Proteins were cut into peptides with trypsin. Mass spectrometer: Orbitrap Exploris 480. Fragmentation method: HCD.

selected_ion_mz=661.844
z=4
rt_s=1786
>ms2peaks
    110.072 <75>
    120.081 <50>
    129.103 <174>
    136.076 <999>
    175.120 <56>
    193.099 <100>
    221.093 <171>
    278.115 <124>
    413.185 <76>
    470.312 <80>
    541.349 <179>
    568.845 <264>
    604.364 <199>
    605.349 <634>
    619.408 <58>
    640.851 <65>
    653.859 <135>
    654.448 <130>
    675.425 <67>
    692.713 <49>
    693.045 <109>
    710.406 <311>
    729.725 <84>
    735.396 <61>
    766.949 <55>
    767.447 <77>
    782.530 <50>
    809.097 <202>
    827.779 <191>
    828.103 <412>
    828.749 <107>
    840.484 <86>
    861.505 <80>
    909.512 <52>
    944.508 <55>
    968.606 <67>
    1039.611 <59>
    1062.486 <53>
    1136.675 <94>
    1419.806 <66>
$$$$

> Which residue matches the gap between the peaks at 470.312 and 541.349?
Delta = 71.037; match: alanine (A) (residue mass 71.037).

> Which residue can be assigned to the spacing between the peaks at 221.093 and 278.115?
The peaks are 57.022 apart, matching glycine (G) with residue mass 57.021.

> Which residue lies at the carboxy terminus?
Residue: arginine (R).

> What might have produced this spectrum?
YGGYQGMAHFLPDAPAGEKLAVVPR, 99%

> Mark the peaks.
  110.072 imm(H)
  120.081 imm(F)
  136.076 imm(Y)
  175.120 y1
  193.099 a2
  221.093 b2
  278.115 b3
  470.312 y4
  541.349 y5
  568.845 y11++
  604.364 y12++
  692.713 y20+++
  693.045 y20+++ iso1
  710.406 y14++
  735.396 y21+++
  766.949 y15++
  767.447 y15++ iso1
  782.530 y7
  840.484 y16++
  1419.806 y14

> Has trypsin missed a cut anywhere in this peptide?
1 skipped, after K19.

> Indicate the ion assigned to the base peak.
The annotation at m/z 136.076 is imm(Y), which stands for the immonium ion of tyrosine.

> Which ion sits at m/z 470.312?
The ion y4 accounts for m/z 470.312: the last 4 residues (VVPR), charge 1+.

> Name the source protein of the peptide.
Glycosyltransferase RgtA/B/C/D-like domain-containing protein (C3Y92_19470, A0A4P6HT11, Solidesulfovibrio carbinolicus), residues 671 to 695.